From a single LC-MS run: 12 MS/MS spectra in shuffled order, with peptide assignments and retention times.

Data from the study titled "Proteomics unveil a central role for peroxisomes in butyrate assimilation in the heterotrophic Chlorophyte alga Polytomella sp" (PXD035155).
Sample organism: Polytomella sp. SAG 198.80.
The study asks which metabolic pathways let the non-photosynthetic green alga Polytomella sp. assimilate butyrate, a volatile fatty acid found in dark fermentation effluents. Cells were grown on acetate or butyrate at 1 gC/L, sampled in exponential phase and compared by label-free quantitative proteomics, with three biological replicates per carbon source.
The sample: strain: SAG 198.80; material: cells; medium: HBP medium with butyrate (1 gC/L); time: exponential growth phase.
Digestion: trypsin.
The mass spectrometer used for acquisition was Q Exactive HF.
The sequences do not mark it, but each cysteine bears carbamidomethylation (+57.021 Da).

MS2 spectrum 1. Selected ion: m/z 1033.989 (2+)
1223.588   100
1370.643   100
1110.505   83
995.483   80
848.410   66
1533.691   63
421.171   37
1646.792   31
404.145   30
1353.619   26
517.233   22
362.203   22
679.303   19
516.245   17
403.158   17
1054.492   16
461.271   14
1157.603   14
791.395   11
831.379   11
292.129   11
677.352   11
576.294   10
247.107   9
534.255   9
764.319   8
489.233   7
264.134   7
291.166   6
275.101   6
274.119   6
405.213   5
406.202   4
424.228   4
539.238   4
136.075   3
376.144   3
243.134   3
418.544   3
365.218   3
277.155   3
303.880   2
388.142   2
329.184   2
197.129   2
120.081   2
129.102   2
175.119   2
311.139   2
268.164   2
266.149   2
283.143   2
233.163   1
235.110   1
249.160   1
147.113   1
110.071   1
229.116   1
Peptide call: QYELYFLDFGNTDVAGSK (99%)
Peak identities: imm. F = 120.08 | y1-H2O = 129.10 | imm. Y = 136.08 | y1 = 147.11 | internal LD = 229.12 | internal EL = 243.13 | internal LY-CO = 249.16 | a2 = 264.13 | b2-H2O = 274.12 | b2-NH3 = 275.10 | internal LY = 277.16 | internal YF-CO = 283.14 | y3 = 291.17 | b2 = 292.13 | internal YF = 311.14 | y4 = 362.20 | b3-H2O = 403.16 | b3-NH3 = 404.15 | b3 = 421.17 | y5 = 461.27 | y10-H2O++ = 489.23 | b4-H2O = 516.25 | b4-NH3 = 517.23 | b4 = 534.26 | y6 = 576.29 | y7 = 677.35 | b5-H2O = 679.30 | y8 = 791.40 | y9-NH3 = 831.38 | y9 = 848.41 | y10 = 995.48 | b8-H2O = 1054.49 | y11 = 1110.51 | y12 = 1223.59 | y13-NH3 = 1353.62 | y15 = 1646.79
Recorded at 54.7 min

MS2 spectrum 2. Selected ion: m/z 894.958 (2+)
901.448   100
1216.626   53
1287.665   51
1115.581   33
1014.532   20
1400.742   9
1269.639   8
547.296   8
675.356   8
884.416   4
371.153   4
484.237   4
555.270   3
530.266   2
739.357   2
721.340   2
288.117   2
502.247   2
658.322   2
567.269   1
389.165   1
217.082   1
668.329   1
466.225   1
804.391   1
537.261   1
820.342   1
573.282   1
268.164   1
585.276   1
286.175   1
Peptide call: SEATLATTIPEQPGAFR (99%)
Peak identities: b2 = 217.08 | internal ATL-H2O = 268.16 | internal ATL = 286.18 | b3 = 288.12 | b4-H2O = 371.15 | b4 = 389.17 | b5-H2O = 484.24 | b5 = 502.25 | y5-NH3 = 530.27 | y5 = 547.30 | b6-H2O = 555.27 | b6 = 573.28 | y6-NH3 = 658.32 | y6 = 675.36 | y7 = 804.39 | y8-NH3 = 884.42 | y8 = 901.45 | y9 = 1014.53 | y10 = 1115.58 | y11 = 1216.63 | y12-H2O = 1269.64 | y12 = 1287.67 | y13 = 1400.74
Recorded at 30.7 min

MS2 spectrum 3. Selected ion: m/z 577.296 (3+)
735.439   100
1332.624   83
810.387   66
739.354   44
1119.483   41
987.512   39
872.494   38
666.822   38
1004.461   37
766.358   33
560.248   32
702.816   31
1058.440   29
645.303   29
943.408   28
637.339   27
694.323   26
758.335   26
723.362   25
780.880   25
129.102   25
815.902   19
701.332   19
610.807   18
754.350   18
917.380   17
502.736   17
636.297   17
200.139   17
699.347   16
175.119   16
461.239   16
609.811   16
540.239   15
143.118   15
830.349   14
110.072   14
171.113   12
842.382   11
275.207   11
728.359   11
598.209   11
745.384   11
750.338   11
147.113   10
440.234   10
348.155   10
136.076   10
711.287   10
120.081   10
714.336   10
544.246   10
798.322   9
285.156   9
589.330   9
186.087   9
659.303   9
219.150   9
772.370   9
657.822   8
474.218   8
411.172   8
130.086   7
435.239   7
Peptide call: VANLDTEDHPSYLKK (99%)
Peak identities: imm. H = 110.07 | y1-H2O = 129.10 | y1-NH3 = 130.09 | imm. Y = 136.08 | a2 = 143.12 | y1 = 147.11 | b2 = 171.11 | y2 = 275.21 | b3 = 285.16 | internal PSY = 348.16 | internal PSYL = 461.24 | internal PSYLK = 589.33 | y11-H2O++ = 657.82 | y11++ = 666.82 | y12++ = 723.36 | y6 = 735.44 | y14++ = 815.90 | y7 = 872.49 | y8 = 987.51 | y11 = 1332.62
Recorded at 11.8 min

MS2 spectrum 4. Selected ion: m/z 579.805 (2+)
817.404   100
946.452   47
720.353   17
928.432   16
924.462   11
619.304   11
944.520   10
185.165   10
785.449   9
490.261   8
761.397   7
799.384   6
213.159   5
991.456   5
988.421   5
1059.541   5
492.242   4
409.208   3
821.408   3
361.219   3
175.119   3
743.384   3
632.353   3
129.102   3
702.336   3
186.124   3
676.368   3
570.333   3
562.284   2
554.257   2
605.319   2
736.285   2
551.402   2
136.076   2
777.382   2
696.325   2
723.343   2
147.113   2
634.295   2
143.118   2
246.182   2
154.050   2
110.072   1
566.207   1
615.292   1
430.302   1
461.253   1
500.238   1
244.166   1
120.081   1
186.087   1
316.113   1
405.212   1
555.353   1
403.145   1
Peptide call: VLEPTEESVR (99%)
Peak identities: y1 = 175.12 | a2 = 185.17 | b2 = 213.16 | y3 = 361.22 | y7++ = 409.21 | y4 = 490.26 | y5 = 619.30 | y6-H2O = 702.34 | y6 = 720.35 | y7 = 817.40 | y8-H2O = 928.43 | y8 = 946.45 | y9 = 1059.54
Recorded at 13.0 min

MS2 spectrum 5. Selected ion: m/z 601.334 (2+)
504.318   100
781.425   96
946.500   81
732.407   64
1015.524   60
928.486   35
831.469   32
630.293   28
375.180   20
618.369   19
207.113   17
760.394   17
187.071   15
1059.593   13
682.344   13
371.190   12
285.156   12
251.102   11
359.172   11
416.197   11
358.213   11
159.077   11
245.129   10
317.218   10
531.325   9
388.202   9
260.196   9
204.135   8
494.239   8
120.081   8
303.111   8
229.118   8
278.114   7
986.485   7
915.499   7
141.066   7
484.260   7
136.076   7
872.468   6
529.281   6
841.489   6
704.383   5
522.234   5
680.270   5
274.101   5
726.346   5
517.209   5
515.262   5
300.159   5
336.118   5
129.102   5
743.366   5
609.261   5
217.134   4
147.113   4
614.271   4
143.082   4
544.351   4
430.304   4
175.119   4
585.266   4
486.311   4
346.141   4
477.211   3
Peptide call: AAIDVMGNLIGK (99%)
Peak identities: y1-H2O = 129.10 | b2 = 143.08 | y1 = 147.11 | y2 = 204.14 | internal GNL = 285.16 | internal MGN = 303.11 | y3 = 317.22 | internal DVM = 346.14 | b4 = 371.19 | internal MGNL = 416.20 | y4 = 430.30 | y5 = 544.35 | y7 = 732.41 | y8 = 831.47 | y9-H2O = 928.49 | y9 = 946.50 | y10 = 1059.59
Probable co-eluting peptide: GESFYNPFLK, charge 2, m/z 601.30; its peaks: b2 = 187.07 | y2 = 260.20 | b3 = 274.10 | y4 = 504.32 | y6 = 781.43 | y8 = 1015.52
Recorded at 39.7 min

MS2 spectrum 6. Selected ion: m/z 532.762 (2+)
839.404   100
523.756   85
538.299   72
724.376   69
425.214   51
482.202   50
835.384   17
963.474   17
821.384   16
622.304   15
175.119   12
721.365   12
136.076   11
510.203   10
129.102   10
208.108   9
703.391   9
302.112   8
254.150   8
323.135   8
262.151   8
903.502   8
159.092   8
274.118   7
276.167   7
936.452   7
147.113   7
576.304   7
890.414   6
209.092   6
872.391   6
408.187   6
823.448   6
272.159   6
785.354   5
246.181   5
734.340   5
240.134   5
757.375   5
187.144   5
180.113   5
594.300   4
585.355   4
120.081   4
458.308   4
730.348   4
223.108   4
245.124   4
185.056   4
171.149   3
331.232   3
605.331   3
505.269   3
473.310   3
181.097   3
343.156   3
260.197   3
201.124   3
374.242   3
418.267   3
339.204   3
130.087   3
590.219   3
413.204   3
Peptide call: QPDWLYSR (99%)
Peak identities: imm. Y = 136.08 | imm. W = 159.09 | y1 = 175.12 | b2-H2O = 208.11 | b2-NH3 = 209.09 | y2-NH3 = 245.12 | y2 = 262.15 | internal DW-CO = 274.12 | internal DW = 302.11 | b3-H2O = 323.14 | y3-NH3 = 408.19 | y3 = 425.21 | b4-NH3 = 510.20 | prec-H2O++ = 523.76 | y4 = 538.30 | b5-H2O = 622.30 | y5 = 724.38 | b6-H2O = 785.35 | y6 = 839.40 | b7-H2O = 872.39 | y7 = 936.45
Recorded at 24.7 min

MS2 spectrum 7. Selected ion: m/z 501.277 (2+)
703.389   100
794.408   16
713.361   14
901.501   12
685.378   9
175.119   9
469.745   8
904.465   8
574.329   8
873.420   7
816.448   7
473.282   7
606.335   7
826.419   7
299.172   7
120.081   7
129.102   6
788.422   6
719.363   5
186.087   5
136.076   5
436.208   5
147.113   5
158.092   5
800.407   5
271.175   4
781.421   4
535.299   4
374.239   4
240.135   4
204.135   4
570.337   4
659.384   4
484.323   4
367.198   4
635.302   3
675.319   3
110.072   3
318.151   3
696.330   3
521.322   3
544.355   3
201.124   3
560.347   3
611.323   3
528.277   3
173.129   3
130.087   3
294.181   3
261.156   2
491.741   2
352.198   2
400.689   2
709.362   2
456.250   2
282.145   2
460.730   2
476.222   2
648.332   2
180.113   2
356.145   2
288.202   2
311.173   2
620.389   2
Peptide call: NAIPAAAFAR (98%)
Peak identities: imm. F = 120.08 | a2 = 158.09 | y1 = 175.12 | b2 = 186.09 | internal PAA = 240.14 | a3 = 271.18 | b3-NH3 = 282.15 | b3 = 299.17 | internal PAAA = 311.17 | y7++ = 352.20 | y5 = 535.30 | y6 = 606.34 | y7 = 703.39
Recorded at 21.0 min

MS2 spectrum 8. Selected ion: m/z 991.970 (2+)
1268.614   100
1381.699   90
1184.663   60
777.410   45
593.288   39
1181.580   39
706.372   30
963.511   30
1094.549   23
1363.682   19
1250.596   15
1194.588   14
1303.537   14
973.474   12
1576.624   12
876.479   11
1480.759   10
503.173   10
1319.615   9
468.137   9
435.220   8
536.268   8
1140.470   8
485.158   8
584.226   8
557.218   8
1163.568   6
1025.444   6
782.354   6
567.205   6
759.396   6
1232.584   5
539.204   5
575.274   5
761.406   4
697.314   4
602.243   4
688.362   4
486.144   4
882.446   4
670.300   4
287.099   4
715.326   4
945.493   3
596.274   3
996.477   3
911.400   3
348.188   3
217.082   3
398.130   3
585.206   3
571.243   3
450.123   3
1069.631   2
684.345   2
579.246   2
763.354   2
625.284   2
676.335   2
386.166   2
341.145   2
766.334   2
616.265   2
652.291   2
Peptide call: SEGNDVLSSMSVALGTSNSK (99%)
Peak identities: b2 = 217.08 | internal GND = 287.10 | y3 = 348.19 | internal GNDV = 386.17 | y4 = 435.22 | b5-H2O = 485.16 | b5-NH3 = 486.14 | b5 = 503.17 | y5 = 536.27 | y6-H2O = 575.27 | b6-H2O = 584.23 | y6 = 593.29 | b6 = 602.24 | y7-H2O = 688.36 | b7-H2O = 697.31 | y7 = 706.37 | b7 = 715.33 | y8-H2O = 759.40 | y8 = 777.41 | y9 = 876.48 | y10-H2O = 945.49 | y10 = 963.51 | y11 = 1094.55 | y12-H2O = 1163.57 | y12 = 1181.58 | y13-H2O = 1250.60 | y13 = 1268.61 | y14-H2O = 1363.68 | y14 = 1381.70 | y15 = 1480.76
Recorded at 38.7 min

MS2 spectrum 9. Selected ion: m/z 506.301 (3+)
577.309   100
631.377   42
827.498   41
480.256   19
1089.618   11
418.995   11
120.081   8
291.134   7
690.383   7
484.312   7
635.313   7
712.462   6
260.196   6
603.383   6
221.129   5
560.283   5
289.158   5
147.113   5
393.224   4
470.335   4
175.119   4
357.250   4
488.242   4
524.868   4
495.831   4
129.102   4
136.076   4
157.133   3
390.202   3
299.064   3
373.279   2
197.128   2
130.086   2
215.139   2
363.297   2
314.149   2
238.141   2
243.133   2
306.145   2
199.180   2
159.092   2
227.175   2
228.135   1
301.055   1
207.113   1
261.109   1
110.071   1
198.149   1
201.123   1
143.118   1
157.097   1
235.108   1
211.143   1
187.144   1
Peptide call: KLLEFPVIPSFAR (99%)
Peak identities: imm. F = 120.08 | y1 = 175.12 | internal PV = 197.13 | internal LL-CO = 199.18 | internal SF-CO = 207.11 | internal IP = 211.14 | internal LE-CO = 215.14 | internal LL = 227.18 | internal SF = 235.11 | internal LE = 243.13 | y5++ = 289.16 | internal SFA = 306.15 | internal LEF = 390.20 | y3 = 393.22 | y4 = 480.26 | b4 = 484.31 | y5-NH3 = 560.28 | y5 = 577.31 | a5 = 603.38 | b5 = 631.38 | b7 = 827.50
Recorded at 48.1 min

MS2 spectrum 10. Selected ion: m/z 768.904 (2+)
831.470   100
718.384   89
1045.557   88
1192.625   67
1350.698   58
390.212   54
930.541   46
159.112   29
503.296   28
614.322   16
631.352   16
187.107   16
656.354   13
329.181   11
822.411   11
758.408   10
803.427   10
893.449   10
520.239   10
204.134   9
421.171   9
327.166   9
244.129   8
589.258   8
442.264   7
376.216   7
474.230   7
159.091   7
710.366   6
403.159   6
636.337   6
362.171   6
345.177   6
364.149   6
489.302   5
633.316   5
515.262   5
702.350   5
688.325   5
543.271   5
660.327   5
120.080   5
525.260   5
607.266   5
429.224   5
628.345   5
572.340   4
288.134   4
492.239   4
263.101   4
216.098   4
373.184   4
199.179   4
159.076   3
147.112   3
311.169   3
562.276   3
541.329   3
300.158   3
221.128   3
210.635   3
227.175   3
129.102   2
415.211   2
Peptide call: SVGTFDVLSQIWGK (99%)
Peak identities: imm. F = 120.08 | y1-H2O = 129.10 | y1 = 147.11 | internal GT = 159.08 | imm. W = 159.09 | a2 = 159.11 | b2 = 187.11 | y2 = 204.13 | internal SQ = 216.10 | b3 = 244.13 | internal FD = 263.10 | internal LSQ-H2O = 311.17 | b4-H2O = 327.17 | internal LSQ = 329.18 | b4 = 345.18 | internal FDV = 362.17 | internal TFD = 364.15 | y3-NH3 = 373.18 | y3 = 390.21 | internal GTFD = 421.17 | internal LSQI = 442.26 | b5-H2O = 474.23 | b5 = 492.24 | y4 = 503.30 | internal SQIW = 515.26 | b6-H2O = 589.26 | b6 = 607.27 | y5-NH3 = 614.32 | y5 = 631.35 | b7-H2O = 688.33 | y6 = 718.38 | y7 = 831.47 | y8 = 930.54 | y9 = 1045.56 | y10 = 1192.63 | y12 = 1350.70
Recorded at 57.3 min

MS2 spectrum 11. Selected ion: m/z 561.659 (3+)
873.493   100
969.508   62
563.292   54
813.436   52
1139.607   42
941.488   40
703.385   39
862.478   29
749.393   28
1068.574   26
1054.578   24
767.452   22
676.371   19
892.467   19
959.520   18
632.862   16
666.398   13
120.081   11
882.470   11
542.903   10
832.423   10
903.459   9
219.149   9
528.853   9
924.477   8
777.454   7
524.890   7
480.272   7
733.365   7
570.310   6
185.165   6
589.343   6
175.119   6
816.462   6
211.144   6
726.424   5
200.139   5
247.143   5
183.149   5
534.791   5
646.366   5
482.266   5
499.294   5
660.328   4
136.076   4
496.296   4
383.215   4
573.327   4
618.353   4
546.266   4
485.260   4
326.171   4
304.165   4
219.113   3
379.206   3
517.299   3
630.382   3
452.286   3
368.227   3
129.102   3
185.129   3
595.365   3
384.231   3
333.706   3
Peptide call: IVFAIAVSDTHLQLR (99%)
Peak identities: imm. F = 120.08 | y1 = 175.12 | a2 = 185.17 | y5++ = 333.71 | internal HLQ = 379.21 | y6++ = 384.23 | y8++ = 485.26 | y9++ = 534.79 | y10++ = 570.31 | y11-NH3++ = 618.35 | y5 = 666.40 | y6 = 767.45 | y7 = 882.47 | y8 = 969.51 | y9 = 1068.57 | y10 = 1139.61
Recorded at 42.1 min

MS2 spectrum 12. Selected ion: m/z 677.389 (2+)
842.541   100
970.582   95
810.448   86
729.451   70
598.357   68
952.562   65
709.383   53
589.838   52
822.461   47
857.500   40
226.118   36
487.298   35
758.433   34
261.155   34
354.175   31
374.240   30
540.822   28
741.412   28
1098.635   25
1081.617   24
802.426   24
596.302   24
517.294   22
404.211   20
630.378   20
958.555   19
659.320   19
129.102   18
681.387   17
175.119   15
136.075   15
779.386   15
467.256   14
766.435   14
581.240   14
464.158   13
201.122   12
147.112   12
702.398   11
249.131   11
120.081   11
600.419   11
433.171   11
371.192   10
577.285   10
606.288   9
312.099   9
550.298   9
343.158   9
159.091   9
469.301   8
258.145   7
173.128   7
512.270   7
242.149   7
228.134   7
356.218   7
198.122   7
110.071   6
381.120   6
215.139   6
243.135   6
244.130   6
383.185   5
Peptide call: ASPQQLELLLNK (99%)
Peak identities: y1-H2O = 129.10 | y1 = 147.11 | a3 = 228.13 | y2-NH3 = 244.13 | y2 = 261.16 | internal PQQ = 354.18 | y6-H2O++ = 356.22 | internal QLE = 371.19 | y3 = 374.24 | internal LELL = 469.30 | y9-H2O++ = 540.82 | y10-NH3++ = 589.84 | internal PQQLE = 596.30 | y10++ = 598.36 | y5 = 600.42 | internal PQQLEL = 709.38 | y6 = 729.45 | y7 = 842.54 | y8 = 970.58 | y9-NH3 = 1081.62 | y9 = 1098.64
Recorded at 36.4 min